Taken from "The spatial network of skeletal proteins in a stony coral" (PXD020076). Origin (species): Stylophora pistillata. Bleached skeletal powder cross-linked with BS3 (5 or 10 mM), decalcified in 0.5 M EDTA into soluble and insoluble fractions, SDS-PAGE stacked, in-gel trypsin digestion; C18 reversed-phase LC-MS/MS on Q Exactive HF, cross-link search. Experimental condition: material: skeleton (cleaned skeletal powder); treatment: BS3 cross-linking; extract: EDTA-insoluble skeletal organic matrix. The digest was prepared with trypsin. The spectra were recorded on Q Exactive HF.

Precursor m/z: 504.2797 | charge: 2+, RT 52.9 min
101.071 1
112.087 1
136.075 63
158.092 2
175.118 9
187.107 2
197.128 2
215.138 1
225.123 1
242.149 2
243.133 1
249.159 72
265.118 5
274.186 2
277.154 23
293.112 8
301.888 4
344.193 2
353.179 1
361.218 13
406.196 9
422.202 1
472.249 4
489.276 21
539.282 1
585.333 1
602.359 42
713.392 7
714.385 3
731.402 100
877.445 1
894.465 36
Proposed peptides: {"LYELQSVR": "low, 50%", "IYELQSVR": "low, 50%"}
Fragment matches (first sequence):
ion	m/z
y1 +R	175.118
y2 +V	274.186
y3 +S	361.218
y4 +Q	489.276
y5 +L	602.359
y6 +E	731.402
y7 +Y	894.465
b2 +LY	277.154
b3 +E	406.196
y1-NH3	158.092
y3-NH3	344.193
y4-NH3	472.249
y5-NH3	585.333
y6-H2O	713.392
y7-NH3	877.445
a2	249.159
internal SV	187.107
internal EL-CO	215.138
internal EL-H2O	225.123
internal LQ	242.149
internal EL	243.133
internal YE-CO	265.118
internal YE	293.112
immonium Q	101.071
immonium R-NH3	112.087
immonium Y	136.075